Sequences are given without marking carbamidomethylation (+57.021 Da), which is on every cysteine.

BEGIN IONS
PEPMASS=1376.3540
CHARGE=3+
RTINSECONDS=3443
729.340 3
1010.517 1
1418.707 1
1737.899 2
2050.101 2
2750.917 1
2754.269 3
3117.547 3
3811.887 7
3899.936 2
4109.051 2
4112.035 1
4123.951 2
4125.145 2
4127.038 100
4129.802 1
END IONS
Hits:
* DISPGSTAPAIPYNYSMGAGGAPTIPLQDGKTYEVIAEFK | toss-up, 60%
Neutral mass: 4126.040 Da
Interpreted peaks:
| m/z | ion |
|---|---|
| 729.340 | b8 |
| 1010.517 | b11 |
| 1737.899 | y15 |
| 3117.547 | y29 |
| 3811.887 | y37 |
| 4127.038 | prec |

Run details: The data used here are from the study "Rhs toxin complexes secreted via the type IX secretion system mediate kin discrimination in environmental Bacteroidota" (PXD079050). The biological material was derived from Chryseobacterium nematophagum. The peptides come from proteins digested with trypsin. The data come from timsTOF HT.